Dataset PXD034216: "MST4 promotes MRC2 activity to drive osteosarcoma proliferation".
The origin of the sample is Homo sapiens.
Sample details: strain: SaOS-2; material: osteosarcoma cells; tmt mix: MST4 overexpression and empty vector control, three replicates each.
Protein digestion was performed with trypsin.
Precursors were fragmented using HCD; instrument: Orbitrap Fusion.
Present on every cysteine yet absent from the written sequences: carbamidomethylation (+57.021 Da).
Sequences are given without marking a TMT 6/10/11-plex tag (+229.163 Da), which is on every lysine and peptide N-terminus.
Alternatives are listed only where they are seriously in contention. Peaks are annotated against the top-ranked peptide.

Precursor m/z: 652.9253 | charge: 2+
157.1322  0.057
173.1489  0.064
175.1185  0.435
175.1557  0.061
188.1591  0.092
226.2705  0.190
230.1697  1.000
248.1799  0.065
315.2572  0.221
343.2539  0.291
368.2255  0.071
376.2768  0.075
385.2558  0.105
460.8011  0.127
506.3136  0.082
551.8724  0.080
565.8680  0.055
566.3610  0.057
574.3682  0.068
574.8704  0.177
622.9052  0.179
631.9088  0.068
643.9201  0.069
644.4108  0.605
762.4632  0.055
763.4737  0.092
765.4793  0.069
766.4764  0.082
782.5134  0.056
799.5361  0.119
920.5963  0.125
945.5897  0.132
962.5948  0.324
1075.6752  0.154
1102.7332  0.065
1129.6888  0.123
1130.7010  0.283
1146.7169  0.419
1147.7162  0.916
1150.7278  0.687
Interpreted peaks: 175.1185 [y1] | 230.1697 [whole tag] | 315.2572 [a1] | 343.2539 [b1] | 368.2255 [y3-NH3] | 385.2558 [y3] | 460.8011 [b4^2] | 506.3136 [b2] | 565.8680 [b6^2] | 643.9201 [p-H2O^2] | 644.4108 [p-NH3^2] | 782.5134 [y5-NH3] | 799.5361 [y5] | 920.5963 [b4] | 962.5948 [y6]
Putative IDs:
1) LYGKPIR - medium
Neutral mass: 1303.836 Da